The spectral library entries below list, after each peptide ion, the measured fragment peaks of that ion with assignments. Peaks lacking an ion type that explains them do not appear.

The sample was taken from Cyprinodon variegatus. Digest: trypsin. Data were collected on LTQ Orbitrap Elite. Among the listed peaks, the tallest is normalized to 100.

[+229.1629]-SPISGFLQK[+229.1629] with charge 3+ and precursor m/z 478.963
120.081 87 imm F
230.170 51 whole tag
317.202 60 b1
376.275 49 y1
487.307 36 y2-NH3
499.342 20 a3
504.334 70 y2
527.339 20 b3
614.371 20 b4
653.384 22 b5-H2O
671.392 100 b5
790.462 35 a6
818.461 26 b6
Confidence in the match: 99%

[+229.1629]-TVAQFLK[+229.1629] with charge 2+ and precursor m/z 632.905
120.081 5 imm F
230.170 100 whole tag
303.223 21 a1
331.218 37 b1
376.276 33 y1
402.292 16 a2
430.286 20 b2
489.360 12 y2
501.323 20 b3
601.387 10 a4
629.382 35 b4
636.429 17 y3
748.454 11 a5
759.424 4 b5-NH3
764.487 10 y4
776.447 13 b5
835.522 16 y5
1264.799 38 parent
Confidence in the match: 98%

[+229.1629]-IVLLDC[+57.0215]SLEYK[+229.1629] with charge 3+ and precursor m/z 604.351
102.055 6 imm E
133.043 22 imm C(cam)
136.076 12 imm Y
230.170 44 whole tag
315.260 11 a1
343.254 30 b1
376.276 46 y1
442.322 58 b2
527.413 13 a3
539.340 52 y2
555.407 100 b3
650.370 7 y3-H2O
668.381 39 y3
668.491 15 b4
781.465 8 y4
783.518 31 b5
915.553 11 a6
943.547 7 b6
1030.573 10 b7
Confidence in the match: 99%